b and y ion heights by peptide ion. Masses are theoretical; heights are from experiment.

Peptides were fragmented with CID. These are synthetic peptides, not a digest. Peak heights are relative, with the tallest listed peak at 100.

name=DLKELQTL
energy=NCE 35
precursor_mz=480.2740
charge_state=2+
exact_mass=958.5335
| m/z | intensidad | asignación |
| ----- | ----- | ----- |
| 229.118 | 25 | b_2 |
| 233.150 | 58 | y_2 |
| 300.174 | 4 | b_5(2+) |
| 357.213 | 12 | b_3 |
| 361.208 | 33 | y_3 |
| 364.203 | 2 | b_6(2+) |
| 366.219 | 1 | y_6(2+) |
| 414.727 | 53 | b_7(2+) |
| 422.761 | 2 | y_7(2+) |
| 474.292 | 1 | y_4 |
| 486.256 | 2 | b_4 |
| 599.340 | 42 | b_5 |
| 603.335 | 20 | y_5 |
| 727.398 | 100 | b_6 |
| 731.430 | 66 | y_6 |
| 828.446 | 49 | b_7 |

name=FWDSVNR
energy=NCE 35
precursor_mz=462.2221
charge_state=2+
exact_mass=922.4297
| m/z | intensidad | asignación |
| ----- | ----- | ----- |
| 175.119 | 8 | y_1 |
| 238.135 | 1 | y_4(2+) |
| 289.162 | 6 | y_2 |
| 295.648 | 1 | y_5(2+) |
| 334.155 | 51 | b_2 |
| 388.230 | 6 | y_3 |
| 449.182 | 10 | b_3 |
| 475.262 | 14 | y_4 |
| 536.214 | 2 | b_4 |
| 590.289 | 100 | y_5 |
| 635.282 | 1 | b_5 |
| 749.325 | 1 | b_6 |
| 776.369 | 5 | y_6 |

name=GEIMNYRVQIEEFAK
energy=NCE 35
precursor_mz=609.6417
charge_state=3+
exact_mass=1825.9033
| m/z | intensidad | asignación |
| ----- | ----- | ----- |
| 187.071 | 3 | b_2 |
| 218.150 | 1 | y_2 |
| 300.155 | 10 | b_3 |
| 312.155 | 1 | y_5(2+) |
| 365.218 | 1 | y_3 |
| 368.697 | 1 | y_6(2+) |
| 431.196 | 3 | b_4 |
| 432.705 | 3 | b_7(2+) |
| 432.727 | 3 | y_7(2+) |
| 482.239 | 5 | b_8(2+) |
| 482.261 | 5 | y_8(2+) |
| 494.261 | 1 | y_4 |
| 545.239 | 3 | b_5 |
| 546.269 | 7 | b_9(2+) |
| 560.311 | 16 | y_9(2+) |
| 602.811 | 1 | b_10(2+) |
| 623.304 | 4 | y_5 |
| 641.843 | 24 | y_10(2+) |
| 667.332 | 1 | b_11(2+) |
| 698.865 | 51 | y_11(2+) |
| 708.302 | 2 | b_6 |
| 731.853 | 1 | b_12(2+) |
| 736.388 | 6 | y_6 |
| 764.385 | 100 | y_12(2+) |
| 805.388 | 1 | b_13(2+) |
| 820.927 | 70 | y_13(2+) |
| 840.906 | 2 | b_14(2+) |
| 864.403 | 5 | b_7 |
| 864.446 | 5 | y_7 |
| 885.448 | 1 | y_14(2+) |
| 963.472 | 4 | b_8 |
| 963.515 | 4 | y_8 |
| 1091.530 | 1 | b_9 |
| 1204.614 | 1 | b_10 |

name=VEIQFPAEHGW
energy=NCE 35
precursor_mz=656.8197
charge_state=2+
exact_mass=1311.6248
| m/z | intensidad | asignación |
| ----- | ----- | ----- |
| 205.097 | 1 | y_1 |
| 229.118 | 22 | b_2 |
| 262.119 | 1 | y_2 |
| 300.132 | 1 | y_5(2+) |
| 342.202 | 12 | b_3 |
| 348.659 | 1 | y_6(2+) |
| 399.178 | 6 | y_3 |
| 422.193 | 1 | y_7(2+) |
| 470.261 | 13 | b_4 |
| 486.222 | 4 | y_8(2+) |
| 526.264 | 1 | b_9(2+) |
| 528.220 | 3 | y_4 |
| 542.764 | 59 | y_9(2+) |
| 554.775 | 3 | b_10(2+) |
| 599.257 | 10 | y_5 |
| 607.285 | 2 | y_10(2+) |
| 617.329 | 35 | b_5 |
| 696.310 | 100 | y_6 |
| 714.382 | 2 | b_6 |
| 785.419 | 2 | b_7 |
| 843.378 | 79 | y_7 |
| 914.462 | 3 | b_8 |
| 971.437 | 26 | y_8 |
| 1051.521 | 2 | b_9 |
| 1084.521 | 24 | y_9 |
| 1108.542 | 1 | b_10 |
| 1213.564 | 1 | y_10 |

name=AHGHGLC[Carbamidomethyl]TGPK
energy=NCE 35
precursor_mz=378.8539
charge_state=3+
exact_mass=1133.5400
| m/z | intensidad | asignación |
| ----- | ----- | ----- |
| 147.113 | 6 | y_1 |
| 202.095 | 11 | b_4(2+) |
| 209.103 | 20 | b_2 |
| 230.606 | 5 | b_5(2+) |
| 244.166 | 6 | y_2 |
| 281.636 | 2 | y_5(2+) |
| 287.148 | 10 | b_6(2+) |
| 301.187 | 80 | y_3 |
| 366.689 | 16 | y_7(2+) |
| 367.164 | 100 | b_7(2+) |
| 402.235 | 15 | y_4 |
| 403.184 | 19 | b_4 |
| 435.219 | 7 | y_8(2+) |
| 446.198 | 25 | b_9(2+) |
| 460.205 | 4 | b_5 |
| 463.729 | 63 | y_9(2+) |
| 494.725 | 7 | b_10(2+) |
| 562.265 | 31 | y_5 |
| 732.371 | 6 | y_7 |
| 733.320 | 2 | b_7 |
| 834.368 | 1 | b_8 |
| 869.430 | 1 | y_8 |

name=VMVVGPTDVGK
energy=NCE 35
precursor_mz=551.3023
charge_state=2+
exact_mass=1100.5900
| m/z | intensidad | asignación |
| ----- | ----- | ----- |
| 204.134 | 3 | y_2 |
| 231.116 | 41 | b_2 |
| 260.142 | 4 | y_5(2+) |
| 303.203 | 3 | y_3 |
| 330.185 | 39 | b_3 |
| 337.179 | 1 | y_7(2+) |
| 418.230 | 1 | y_4 |
| 429.253 | 44 | b_4 |
| 436.248 | 16 | y_9(2+) |
| 486.274 | 29 | b_5 |
| 501.768 | 6 | y_10(2+) |
| 519.277 | 4 | y_5 |
| 583.327 | 1 | b_6 |
| 616.330 | 34 | y_6 |
| 673.352 | 100 | y_7 |
| 684.375 | 2 | b_7 |
| 772.420 | 72 | y_8 |
| 799.402 | 2 | b_8 |
| 871.488 | 79 | y_9 |
| 898.470 | 4 | b_9 |
| 955.492 | 4 | b_10 |
| 1002.529 | 2 | y_10 |

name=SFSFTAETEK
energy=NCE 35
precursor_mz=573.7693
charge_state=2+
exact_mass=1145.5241
| m/z | intensidad | asignación |
| ----- | ----- | ----- |
| 235.108 | 28 | b_2 |
| 276.155 | 2 | y_2 |
| 289.145 | 1 | y_5(2+) |
| 322.140 | 6 | b_3 |
| 339.669 | 1 | y_6(2+) |
| 377.203 | 8 | y_3 |
| 413.203 | 3 | y_7(2+) |
| 456.719 | 6 | y_8(2+) |
| 469.208 | 3 | b_4 |
| 506.246 | 9 | y_4 |
| 530.253 | 2 | y_9(2+) |
| 577.283 | 1 | y_5 |
| 641.293 | 3 | b_6 |
| 678.330 | 28 | y_6 |
| 770.336 | 3 | b_7 |
| 825.399 | 24 | y_7 |
| 871.383 | 1 | b_8 |
| 912.431 | 100 | y_8 |
| 1000.426 | 4 | b_9 |
| 1059.499 | 1 | y_9 |

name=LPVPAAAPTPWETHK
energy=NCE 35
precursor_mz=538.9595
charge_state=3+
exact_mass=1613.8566
| m/z | intensidad | asignación |
| ----- | ----- | ----- |
| 211.144 | 9 | b_2 |
| 284.172 | 1 | y_2 |
| 310.213 | 16 | b_3 |
| 385.219 | 3 | y_3 |
| 399.201 | 15 | y_6(2+) |
| 407.265 | 1 | b_4 |
| 449.725 | 1 | y_7(2+) |
| 478.302 | 1 | b_5 |
| 498.251 | 7 | y_8(2+) |
| 514.262 | 2 | y_4 |
| 549.340 | 4 | b_6 |
| 569.288 | 1 | y_10(2+) |
| 604.807 | 3 | y_11(2+) |
| 620.377 | 12 | b_7 |
| 653.333 | 100 | y_12(2+) |
| 700.341 | 4 | y_5 |
| 702.867 | 20 | y_13(2+) |
| 717.429 | 1 | b_8 |
| 751.394 | 6 | y_14(2+) |
| 797.394 | 15 | y_6 |
| 818.477 | 9 | b_9 |
| 898.442 | 1 | y_7 |
| 995.495 | 6 | y_8 |
| 1066.532 | 1 | y_9 |
| 1101.609 | 1 | b_11 |
| 1137.569 | 1 | y_10 |
| 1208.606 | 1 | y_11 |
| 1305.659 | 1 | y_12 |

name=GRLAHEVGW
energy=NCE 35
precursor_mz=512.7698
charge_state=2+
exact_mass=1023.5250
| m/z | intensidad | asignación |
| ----- | ----- | ----- |
| 199.629 | 1 | b_4(2+) |
| 205.097 | 19 | y_1 |
| 214.130 | 2 | b_2 |
| 262.119 | 33 | y_2 |
| 268.159 | 10 | b_5(2+) |
| 314.148 | 1 | y_5(2+) |
| 327.214 | 2 | b_3 |
| 332.680 | 61 | b_6(2+) |
| 349.666 | 1 | y_6(2+) |
| 361.187 | 12 | y_3 |
| 382.214 | 95 | b_7(2+) |
| 398.251 | 13 | b_4 |
| 406.208 | 1 | y_7(2+) |
| 410.725 | 100 | b_8(2+) |
| 484.259 | 1 | y_8(2+) |
| 490.230 | 23 | y_4 |
| 535.310 | 32 | b_5 |
| 627.289 | 8 | y_5 |
| 664.353 | 47 | b_6 |
| 698.326 | 1 | y_6 |
| 763.421 | 46 | b_7 |
| 811.410 | 2 | y_7 |
| 820.442 | 18 | b_8 |